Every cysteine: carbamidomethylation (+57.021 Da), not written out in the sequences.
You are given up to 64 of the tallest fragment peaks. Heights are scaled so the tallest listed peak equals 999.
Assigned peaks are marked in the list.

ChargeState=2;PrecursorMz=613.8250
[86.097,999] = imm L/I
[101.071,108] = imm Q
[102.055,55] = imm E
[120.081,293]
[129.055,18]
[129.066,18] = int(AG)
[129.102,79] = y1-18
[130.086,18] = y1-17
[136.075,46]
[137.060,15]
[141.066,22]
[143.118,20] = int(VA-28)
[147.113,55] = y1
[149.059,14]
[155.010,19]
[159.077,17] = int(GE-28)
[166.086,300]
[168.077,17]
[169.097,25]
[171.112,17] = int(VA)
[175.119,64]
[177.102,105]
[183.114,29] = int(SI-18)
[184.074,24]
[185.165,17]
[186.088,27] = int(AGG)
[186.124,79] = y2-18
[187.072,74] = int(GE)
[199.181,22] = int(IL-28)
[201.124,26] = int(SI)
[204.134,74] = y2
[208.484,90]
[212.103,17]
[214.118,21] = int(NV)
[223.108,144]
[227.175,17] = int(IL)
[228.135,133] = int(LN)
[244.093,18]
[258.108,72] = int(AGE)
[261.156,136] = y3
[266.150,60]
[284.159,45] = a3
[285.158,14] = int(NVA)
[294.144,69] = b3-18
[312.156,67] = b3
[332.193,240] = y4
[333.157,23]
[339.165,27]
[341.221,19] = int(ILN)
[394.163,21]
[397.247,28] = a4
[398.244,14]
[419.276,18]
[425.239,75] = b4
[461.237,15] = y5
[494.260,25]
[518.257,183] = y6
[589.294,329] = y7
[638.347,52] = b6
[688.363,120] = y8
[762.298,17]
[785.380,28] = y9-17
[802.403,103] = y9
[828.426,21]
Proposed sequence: (pyro)-QSILNVAGEAGGK
Match confidence: 99%
PTMs: cyclisation to pyroglutamate on the N-terminus | Calculated monoisotopic mass: 1225.6303 Da | Mass error: +4.2 ppm | Share of listed intensity explained: 70% | Backbone bonds with an ion: 10 of 12 | Taxon: Felis catus | Measured neutral mass: 1225.635 Da

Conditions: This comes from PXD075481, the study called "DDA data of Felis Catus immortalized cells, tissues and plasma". Source organism: Felis catus. Recorded for this sample: material: brain tissue; health: healthy. The protease used was trypsin. Acquired on Q Exactive HF with HCD.